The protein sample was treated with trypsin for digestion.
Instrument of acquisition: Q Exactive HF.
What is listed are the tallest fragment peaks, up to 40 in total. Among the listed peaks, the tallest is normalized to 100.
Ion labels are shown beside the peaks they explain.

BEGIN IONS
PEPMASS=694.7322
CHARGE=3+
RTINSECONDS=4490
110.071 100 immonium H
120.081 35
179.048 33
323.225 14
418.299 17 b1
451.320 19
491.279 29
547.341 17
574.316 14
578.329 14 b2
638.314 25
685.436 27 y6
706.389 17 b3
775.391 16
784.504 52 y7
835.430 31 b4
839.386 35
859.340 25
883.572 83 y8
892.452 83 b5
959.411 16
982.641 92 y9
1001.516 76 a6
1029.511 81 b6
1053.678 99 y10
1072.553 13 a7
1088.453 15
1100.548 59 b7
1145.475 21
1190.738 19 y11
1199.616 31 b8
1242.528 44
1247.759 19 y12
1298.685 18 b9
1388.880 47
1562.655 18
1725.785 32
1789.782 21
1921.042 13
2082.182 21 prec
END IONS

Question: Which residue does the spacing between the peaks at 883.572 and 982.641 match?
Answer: The spacing comes out at 99.069. That corresponds to valine (V), residue mass 99.068.

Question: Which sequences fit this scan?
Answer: [TMTpro]-LC[Carbamidomethyl]QEGHAVVVNILIGR (prob. 99%)

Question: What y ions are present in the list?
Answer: y6, y7, y8, y9, y10, y11 and y12.

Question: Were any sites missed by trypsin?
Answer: It has none.